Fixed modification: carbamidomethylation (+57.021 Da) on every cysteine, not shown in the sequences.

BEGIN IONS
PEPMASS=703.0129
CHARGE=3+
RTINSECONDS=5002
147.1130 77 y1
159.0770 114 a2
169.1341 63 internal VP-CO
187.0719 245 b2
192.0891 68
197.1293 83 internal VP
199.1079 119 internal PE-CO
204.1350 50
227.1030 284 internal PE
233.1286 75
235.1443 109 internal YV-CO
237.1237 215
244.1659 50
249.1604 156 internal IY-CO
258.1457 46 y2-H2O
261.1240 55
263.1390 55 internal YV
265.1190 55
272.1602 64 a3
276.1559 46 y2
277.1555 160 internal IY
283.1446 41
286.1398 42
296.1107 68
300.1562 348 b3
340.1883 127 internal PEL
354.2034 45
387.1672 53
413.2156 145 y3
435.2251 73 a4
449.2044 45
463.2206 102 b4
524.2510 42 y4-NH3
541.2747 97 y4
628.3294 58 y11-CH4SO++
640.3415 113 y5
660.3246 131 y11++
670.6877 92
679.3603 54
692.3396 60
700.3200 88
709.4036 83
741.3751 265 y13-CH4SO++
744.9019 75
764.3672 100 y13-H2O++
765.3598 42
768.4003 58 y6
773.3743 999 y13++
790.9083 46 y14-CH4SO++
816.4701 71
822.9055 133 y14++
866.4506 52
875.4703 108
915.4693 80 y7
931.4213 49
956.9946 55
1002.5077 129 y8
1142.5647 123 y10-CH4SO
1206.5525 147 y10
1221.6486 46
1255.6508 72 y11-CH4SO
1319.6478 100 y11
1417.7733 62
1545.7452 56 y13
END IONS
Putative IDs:
1. GEIYVPELGM[Oxidation]SFQVQHEK | 99%
Theoretical neutral mass: 2106.0092 Da; Error: +3.6 ppm; From protein: Midasin (MDN1, Q9NU22); Residues: 1844-1861; Stretches of unproven order: G1-E2, P6-E7, G9-M10

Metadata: Species sampled: Homo sapiens. The sample: treatment: SP1 motif DNA; method: label-free; digestion: trypsin and LysC. Proteolytic enzyme: trypsin. Ions fragmented via HCD.